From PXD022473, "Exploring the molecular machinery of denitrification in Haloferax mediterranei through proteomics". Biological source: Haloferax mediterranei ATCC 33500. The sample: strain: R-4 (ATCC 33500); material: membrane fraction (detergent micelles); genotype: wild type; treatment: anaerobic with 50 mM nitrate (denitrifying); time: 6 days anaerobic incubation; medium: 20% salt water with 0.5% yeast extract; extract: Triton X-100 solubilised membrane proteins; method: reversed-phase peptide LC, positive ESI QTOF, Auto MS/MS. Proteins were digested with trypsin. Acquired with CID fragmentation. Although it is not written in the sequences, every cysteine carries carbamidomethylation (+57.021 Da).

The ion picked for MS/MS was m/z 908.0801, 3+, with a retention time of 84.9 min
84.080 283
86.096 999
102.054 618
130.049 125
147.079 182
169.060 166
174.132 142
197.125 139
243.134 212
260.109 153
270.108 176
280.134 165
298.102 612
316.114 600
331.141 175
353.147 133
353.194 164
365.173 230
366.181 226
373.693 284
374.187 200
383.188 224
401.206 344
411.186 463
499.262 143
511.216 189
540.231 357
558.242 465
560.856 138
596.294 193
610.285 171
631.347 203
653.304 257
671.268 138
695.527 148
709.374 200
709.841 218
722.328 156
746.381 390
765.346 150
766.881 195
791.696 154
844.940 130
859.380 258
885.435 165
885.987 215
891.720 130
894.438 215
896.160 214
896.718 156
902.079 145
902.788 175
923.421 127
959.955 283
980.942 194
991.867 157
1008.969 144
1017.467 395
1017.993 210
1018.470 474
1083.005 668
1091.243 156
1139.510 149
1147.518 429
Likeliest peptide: EGEIEMDMQQILSDEEVN[Deamidated]DKNVR
Assignment confidence: moderate
Also possible: EGEIEMDMQQILSDEEVNDKN[Deamidated]VR [very low]
Same sequence; the site is what is uncertain.
Protein match: (2Fe-2S)-binding protein (fdx, I3R8W4) | Observed mass: 2721.218 Da
Marked peaks for the first candidate: 84.08 = immonium K-NH3; 86.10 = immonium L/I; 102.05 = a1; 169.06 = b2-H2O; 243.13 = internal EI; 298.10 = b3-H2O; 316.11 = b3; 365.17 = y6-NH3 2+; 373.69 = y6 2+; 411.19 = b4-H2O; 540.23 = b5-H2O; 558.24 = b5; 631.35 = y5; 653.30 = y11 2+; 671.27 = b6-H2O; 709.84 = y12 2+; 746.38 = y6; 885.44 = y15-H2O 2+; 894.44 = y15 2+; 902.08 = precursor-H2O 3+; 959.96 = y16 2+; 1008.97 = y17-NH3 2+; 1017.47 = y17 2+; 1083.01 = y18 2+; 1147.52 = y19 2+